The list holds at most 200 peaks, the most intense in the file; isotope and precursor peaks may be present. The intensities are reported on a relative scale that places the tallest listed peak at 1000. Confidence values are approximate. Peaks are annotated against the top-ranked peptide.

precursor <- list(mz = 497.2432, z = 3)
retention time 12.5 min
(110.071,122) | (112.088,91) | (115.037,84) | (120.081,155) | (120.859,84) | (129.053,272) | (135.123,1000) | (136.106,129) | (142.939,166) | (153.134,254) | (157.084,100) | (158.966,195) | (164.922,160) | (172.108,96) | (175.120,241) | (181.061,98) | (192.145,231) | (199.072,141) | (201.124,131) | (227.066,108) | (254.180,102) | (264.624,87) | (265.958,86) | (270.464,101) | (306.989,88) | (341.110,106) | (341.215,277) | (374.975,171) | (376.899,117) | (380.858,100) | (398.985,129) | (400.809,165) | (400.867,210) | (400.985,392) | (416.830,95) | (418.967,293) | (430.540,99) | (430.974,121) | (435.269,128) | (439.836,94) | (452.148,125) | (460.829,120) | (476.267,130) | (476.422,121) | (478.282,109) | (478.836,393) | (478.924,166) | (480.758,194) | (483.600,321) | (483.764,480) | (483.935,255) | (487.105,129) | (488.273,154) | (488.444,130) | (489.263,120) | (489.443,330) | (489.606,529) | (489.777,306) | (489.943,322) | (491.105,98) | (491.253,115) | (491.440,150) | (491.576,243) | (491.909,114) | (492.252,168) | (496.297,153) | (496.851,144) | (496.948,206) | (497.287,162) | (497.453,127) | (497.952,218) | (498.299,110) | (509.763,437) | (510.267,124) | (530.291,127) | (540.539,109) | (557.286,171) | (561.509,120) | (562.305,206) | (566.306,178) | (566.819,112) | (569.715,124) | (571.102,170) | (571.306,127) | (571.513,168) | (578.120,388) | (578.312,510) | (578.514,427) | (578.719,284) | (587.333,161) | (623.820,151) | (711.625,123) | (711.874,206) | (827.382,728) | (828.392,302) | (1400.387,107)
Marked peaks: y1 +K(+6) (153.134); y2 +T (254.180); y3 +S (341.215); y8 (827.382); y10^2+ +GK(+6) (509.763); y11^2+ +L (566.306); y12^2+ +D (623.820); y1-H2O (135.123); y1-NH3 (136.106); b2-NH3 (227.066); b3-H2O (341.110); precursor-NH3^3+ (491.576); precursor-NH3^3+ M+1 (491.909); y10^2+ M+1 (510.267); y8 M+1 (828.392)
Match: QDDLGK(+6)GGNEESTK(+6)
Confidence: 99%
Molecular formula: C46[13C]12H96N18O27; Theoretical neutral mass: 1488.7095 Da; Bond coverage: 7 of 13; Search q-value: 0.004; Protein match: Superoxide dismutase [Cu-Zn] (Sod1, P08228); Residues: 124-137; Taxon: Mus musculus; Residues whose order the peaks leave open: Q1-D2, G5-K6, G7-E11

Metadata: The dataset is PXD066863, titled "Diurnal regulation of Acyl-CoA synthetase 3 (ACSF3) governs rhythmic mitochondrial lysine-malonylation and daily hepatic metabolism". Organism(s): Mus musculus. Peptides were generated by digestion with trypsin. The fragmentation method was HCD, and the measurements were made on Orbitrap Exploris 480.